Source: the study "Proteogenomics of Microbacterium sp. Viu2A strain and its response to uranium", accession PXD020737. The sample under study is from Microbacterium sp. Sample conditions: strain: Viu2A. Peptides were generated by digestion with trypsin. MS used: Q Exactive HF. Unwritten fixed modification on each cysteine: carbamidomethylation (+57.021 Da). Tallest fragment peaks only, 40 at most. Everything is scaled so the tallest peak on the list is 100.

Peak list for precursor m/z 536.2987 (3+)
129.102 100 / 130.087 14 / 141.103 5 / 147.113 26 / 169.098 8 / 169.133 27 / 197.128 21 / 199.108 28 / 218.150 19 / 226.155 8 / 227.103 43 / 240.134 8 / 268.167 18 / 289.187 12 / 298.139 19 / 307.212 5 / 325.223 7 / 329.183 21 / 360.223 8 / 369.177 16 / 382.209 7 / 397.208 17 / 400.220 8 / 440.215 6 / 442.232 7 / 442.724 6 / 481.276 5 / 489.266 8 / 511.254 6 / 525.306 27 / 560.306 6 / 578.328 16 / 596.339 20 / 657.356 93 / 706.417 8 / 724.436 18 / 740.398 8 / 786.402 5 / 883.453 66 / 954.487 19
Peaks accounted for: 129.102: y1-18, 130.087: y1-17, 141.103: internal-AP-28, 147.113: y1, 169.098: internal-AP, 169.133: internal-PV-28, 197.128: internal-PV, 199.108: internal-PE-28, 218.150: y2, 226.155: b2, 227.103: internal-PE, 268.167: internal-PVA, 289.187: y3, 298.139: internal-APE, 307.212: b3-18, 325.223: b3, 329.183: y7^2, 360.223: y4, 369.177: internal-PAEA, 397.208: internal-PVAE, 400.220: internal-AEKA, 440.215: internal-PAEAA, 442.232: y9^2, 489.266: y5, 511.254: internal-PAEAAA, 525.306: b5, 560.306: y6, 596.339: internal-PVAEKA, 657.356: y7, 706.417: b7-18, 724.436: b7, 786.402: y8, 883.453: y9, 954.487: y10
Ranked matches:
- KPVAEKAPEPAEAAAK - 99%
Mods: none; Monoisotopic mass: 1605.8726 Da; Share of listed intensity explained: 94%; Bond coverage: 13 of 15; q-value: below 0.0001